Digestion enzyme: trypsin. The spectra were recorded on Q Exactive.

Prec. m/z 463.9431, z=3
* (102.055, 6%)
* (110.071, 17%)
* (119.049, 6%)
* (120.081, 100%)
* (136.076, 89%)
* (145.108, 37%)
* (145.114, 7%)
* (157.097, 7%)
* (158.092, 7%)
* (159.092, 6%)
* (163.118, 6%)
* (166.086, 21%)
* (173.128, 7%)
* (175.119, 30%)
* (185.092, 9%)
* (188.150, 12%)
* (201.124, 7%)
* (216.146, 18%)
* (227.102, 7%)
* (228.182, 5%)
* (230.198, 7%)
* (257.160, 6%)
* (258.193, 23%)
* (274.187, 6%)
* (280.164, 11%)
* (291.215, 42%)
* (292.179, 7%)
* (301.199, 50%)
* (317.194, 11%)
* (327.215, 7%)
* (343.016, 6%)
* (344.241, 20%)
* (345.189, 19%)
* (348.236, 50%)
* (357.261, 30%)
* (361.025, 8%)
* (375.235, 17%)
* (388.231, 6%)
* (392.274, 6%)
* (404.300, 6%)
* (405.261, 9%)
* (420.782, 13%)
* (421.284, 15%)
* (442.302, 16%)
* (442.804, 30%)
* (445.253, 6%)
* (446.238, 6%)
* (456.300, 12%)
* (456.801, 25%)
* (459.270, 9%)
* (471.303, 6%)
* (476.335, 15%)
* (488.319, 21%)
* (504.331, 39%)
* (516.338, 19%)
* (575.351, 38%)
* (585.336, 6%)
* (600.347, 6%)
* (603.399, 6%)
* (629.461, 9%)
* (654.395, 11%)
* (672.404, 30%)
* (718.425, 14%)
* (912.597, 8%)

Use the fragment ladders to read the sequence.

Taking the precursor at m/z 463.9431 with its charge of 3+, we get a neutral mass of 1388.807 Da.

y ions: C-terminus first, starting mass water plus a proton (19.018):
y1 175.119: +156.101 = R
y2 274.187: +99.068 = V
y3 375.235: +101.048 = T
y4 488.319: +113.084 = L/I
y5 575.351: +87.032 = S
y6 672.404: +97.053 = P
Delta mass, final y ion to intact peptide (MH+): 717.41 = an unassigned stretch

b-ion series, N-terminus onward, starting at 1.007 (a proton):
b1 258.193: +257.186 = L/I with the terminal +144.10
b2 357.261: +99.068 = V
b3 504.331: +147.070 = F
b4 603.399: +99.068 = V
b5 718.425: +115.026 = D

The peptide matched here is (+144.10)-IVFVDPSLTVR; its mass is calculated as 1388.815 Da. The steps do not tell L from I, so the letters chosen there are not shown by the ladders.

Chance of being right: 0.99
Annotated peaks:
immonium F	120.081
cleaved tag	145.108
y1-17	158.092
y1	175.119
a1	230.198
y2-17	257.160
b1	258.193
y2	274.187
b2	357.261
y3	375.235
a3	476.335
y4	488.319
b3	504.331
y5	575.351
b4	603.399
y6-18	654.395
y6	672.404
b5	718.425